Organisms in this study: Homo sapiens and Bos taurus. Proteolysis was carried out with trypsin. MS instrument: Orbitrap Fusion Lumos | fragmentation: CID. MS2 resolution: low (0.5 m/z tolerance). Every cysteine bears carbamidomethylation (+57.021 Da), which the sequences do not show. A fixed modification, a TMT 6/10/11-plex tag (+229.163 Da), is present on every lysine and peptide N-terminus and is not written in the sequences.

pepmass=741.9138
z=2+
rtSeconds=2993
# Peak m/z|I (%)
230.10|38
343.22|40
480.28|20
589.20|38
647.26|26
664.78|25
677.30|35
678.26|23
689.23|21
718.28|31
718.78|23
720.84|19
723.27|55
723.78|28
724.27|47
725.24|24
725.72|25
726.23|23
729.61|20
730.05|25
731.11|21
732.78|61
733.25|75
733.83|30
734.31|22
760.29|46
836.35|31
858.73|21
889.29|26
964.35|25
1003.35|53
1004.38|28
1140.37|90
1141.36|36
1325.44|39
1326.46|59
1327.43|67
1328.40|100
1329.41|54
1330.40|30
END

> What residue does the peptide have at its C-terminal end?
The residue is arginine (R).

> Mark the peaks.
b1 (343.22), b2 (480.28), y6 (647.26), b4 (723.27), prec-H2O²⁺ (733.25), y7 (760.29), b5 (836.35), y8 (889.29), b6 (964.35), y9 (1003.35), y9 M+1 (1004.38), y10 (1140.37), y10 M+1 (1141.36)

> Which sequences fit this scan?
LHNELQSGSLR [99%]

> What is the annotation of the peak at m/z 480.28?
m/z 480.28 is due to b2, that is, the first 2 residues (LH), charge 1+.

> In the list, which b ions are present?
b1, b2, b4, b5 and b6.

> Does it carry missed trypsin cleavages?
Missed cleavages: none.

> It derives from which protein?
RRP12-like protein (RRP12, Q5JTH9, Homo sapiens), residues 58 to 68 (shared; other genes: 1).